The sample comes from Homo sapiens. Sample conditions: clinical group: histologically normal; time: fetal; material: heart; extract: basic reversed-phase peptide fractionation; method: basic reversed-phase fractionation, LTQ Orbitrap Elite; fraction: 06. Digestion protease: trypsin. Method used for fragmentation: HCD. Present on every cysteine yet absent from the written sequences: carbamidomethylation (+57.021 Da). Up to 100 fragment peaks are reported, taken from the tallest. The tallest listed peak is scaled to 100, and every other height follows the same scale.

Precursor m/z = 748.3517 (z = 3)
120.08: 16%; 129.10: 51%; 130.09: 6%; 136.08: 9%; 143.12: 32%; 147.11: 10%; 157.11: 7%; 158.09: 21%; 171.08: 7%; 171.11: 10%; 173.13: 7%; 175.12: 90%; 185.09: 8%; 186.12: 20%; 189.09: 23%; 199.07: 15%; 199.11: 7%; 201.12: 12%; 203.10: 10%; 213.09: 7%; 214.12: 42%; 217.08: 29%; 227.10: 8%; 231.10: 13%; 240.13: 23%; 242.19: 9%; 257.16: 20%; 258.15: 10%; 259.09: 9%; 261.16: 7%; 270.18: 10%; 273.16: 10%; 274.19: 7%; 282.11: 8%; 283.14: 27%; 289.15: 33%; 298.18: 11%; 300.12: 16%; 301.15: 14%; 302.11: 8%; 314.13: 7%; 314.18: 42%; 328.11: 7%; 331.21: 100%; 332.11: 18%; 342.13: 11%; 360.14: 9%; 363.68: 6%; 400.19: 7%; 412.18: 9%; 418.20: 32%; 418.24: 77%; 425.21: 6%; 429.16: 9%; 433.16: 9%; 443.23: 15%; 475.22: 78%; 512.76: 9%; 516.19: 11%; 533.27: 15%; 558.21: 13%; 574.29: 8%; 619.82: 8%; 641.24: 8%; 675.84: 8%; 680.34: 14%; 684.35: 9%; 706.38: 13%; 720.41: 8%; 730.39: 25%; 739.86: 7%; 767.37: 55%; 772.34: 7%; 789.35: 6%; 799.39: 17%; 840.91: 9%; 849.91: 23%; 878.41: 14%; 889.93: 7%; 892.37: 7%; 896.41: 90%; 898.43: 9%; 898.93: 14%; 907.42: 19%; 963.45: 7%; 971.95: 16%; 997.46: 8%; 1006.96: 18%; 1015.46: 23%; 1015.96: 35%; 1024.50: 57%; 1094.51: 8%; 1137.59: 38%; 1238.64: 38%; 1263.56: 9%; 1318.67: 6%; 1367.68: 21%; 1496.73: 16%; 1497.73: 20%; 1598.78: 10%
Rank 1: (carb)-GLSEDTTEETLKESFDGSVR (confidence 99%)
Chemical formula: C92H147N25O40 | Calculated mass: 2242.0237 Da | Source protein: Nucleolin (NCL, P19338) | Position in protein: 578-597 | Taxon: Homo sapiens
Labelled peaks:
mz,ion
120.08,imm F
157.11,y_1-H2O
158.09,y_1-NH3
173.13,internal-LS-CO
175.12,y_1
185.09,internal-TT-H2O
186.12,a_2
189.09,internal-SE-CO
199.07,internal-SE-H2O
201.12,internal-LS
203.10,internal-TT
213.09,internal-TE-H2O
214.12,b_2
217.08,internal-SE
231.10,internal-TE
240.13,internal-KE-H2O
242.19,internal-LK
257.16,y_2-NH3
258.15,internal-KE
259.09,internal-EE
273.16,a_3
274.19,y_2
283.14,b_3-H2O
301.15,b_3
332.11,internal-SED
342.13,internal-TEE-H2O
360.14,internal-TEE
412.18,b_4-H2O
418.24,y_4
433.16,internal-SEDT
512.76,y_9²⁺
533.27,y_5
619.82,y_11²⁺
680.34,y_6
684.35,y_12²⁺
739.86,y_13-H2O²⁺
767.37,y_7
799.39,y_14²⁺
840.91,y_15-H2O²⁺
849.91,y_15²⁺
878.41,y_8-H2O
896.41,y_8
898.43,y_16-H2O²⁺
898.93,y_16-H2O²⁺ 13C
907.42,y_16²⁺
971.95,y_17²⁺
1006.96,y_18-NH3²⁺
1015.46,y_18²⁺
1015.96,y_18²⁺ 13C
1024.50,y_9
1137.59,y_10
1238.64,y_11
1367.68,y_12
1496.73,y_13
1497.73,y_13 13C